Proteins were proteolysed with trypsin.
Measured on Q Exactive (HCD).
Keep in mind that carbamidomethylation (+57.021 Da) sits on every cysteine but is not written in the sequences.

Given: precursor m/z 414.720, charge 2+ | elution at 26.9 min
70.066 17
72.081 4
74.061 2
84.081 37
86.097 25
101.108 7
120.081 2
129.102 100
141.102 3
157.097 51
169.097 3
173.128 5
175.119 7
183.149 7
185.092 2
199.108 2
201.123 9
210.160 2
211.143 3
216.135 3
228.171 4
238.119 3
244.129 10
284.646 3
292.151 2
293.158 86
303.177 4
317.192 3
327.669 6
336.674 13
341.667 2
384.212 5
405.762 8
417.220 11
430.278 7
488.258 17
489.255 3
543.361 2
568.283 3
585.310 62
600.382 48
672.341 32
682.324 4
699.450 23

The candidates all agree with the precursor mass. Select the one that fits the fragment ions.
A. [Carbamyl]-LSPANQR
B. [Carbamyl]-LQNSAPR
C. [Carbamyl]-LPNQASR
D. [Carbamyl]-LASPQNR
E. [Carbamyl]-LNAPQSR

A
Matched fragment ions of the b and y series: 10 for A, 4 for B, 4 for C, 5 for D and 4 for E.

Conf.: 85%
Peaks accounted for: 175.119 (y1), 303.177 (y2), 417.220 (y3), 488.258 (y4), 585.310 (y5), 293.158 (y5 2+), 672.341 (y6), 336.674 (y6 2+), 157.097 (b1), 244.129 (b2), 568.283 (y5-NH3), 284.646 (y5-NH3 2+), 327.669 (y6-H2O 2+), 129.102 (a1), 216.135 (a2), 141.102 (internal PA-CO), 169.097 (internal PA), 185.092 (internal SP), 70.066 (imm(P)), 86.097 (imm(L/I))